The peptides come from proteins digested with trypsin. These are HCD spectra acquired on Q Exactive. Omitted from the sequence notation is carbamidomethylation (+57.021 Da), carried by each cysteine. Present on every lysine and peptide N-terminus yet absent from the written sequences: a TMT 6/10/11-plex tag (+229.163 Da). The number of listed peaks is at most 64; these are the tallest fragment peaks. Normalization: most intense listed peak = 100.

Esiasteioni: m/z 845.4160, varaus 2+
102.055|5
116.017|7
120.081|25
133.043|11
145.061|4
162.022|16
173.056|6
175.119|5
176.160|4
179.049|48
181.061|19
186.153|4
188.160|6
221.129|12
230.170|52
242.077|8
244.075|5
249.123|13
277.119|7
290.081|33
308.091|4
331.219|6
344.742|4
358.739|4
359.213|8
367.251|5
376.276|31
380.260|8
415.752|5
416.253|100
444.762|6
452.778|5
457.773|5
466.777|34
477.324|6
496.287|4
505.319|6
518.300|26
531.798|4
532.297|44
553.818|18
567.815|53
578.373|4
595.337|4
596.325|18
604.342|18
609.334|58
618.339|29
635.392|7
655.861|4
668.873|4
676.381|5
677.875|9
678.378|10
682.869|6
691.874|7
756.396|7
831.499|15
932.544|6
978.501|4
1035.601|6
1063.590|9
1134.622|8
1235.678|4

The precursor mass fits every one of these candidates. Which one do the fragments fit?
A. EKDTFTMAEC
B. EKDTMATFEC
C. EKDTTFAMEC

Option B: EKDTMATFEC.

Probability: 99%
Fragment ions:
immonium E 102.055
immonium F 120.081
immonium C(cam) 133.043
y1 179.049
internal TF-CO 221.129
whole tag 230.170
internal TF 249.123
internal FE 277.119
y2-H2O 290.081
y2 308.091
a1 331.219
b1 359.213
b5 2+ 532.297
b6 2+ 567.815
b7-H2O 2+ 609.334
b7 2+ 618.339
b8-H2O 2+ 682.869
b8 2+ 691.874
b9 2+ 756.396
b3 831.499
b4 932.544
b5 1063.590
b6 1134.622
b7 1235.678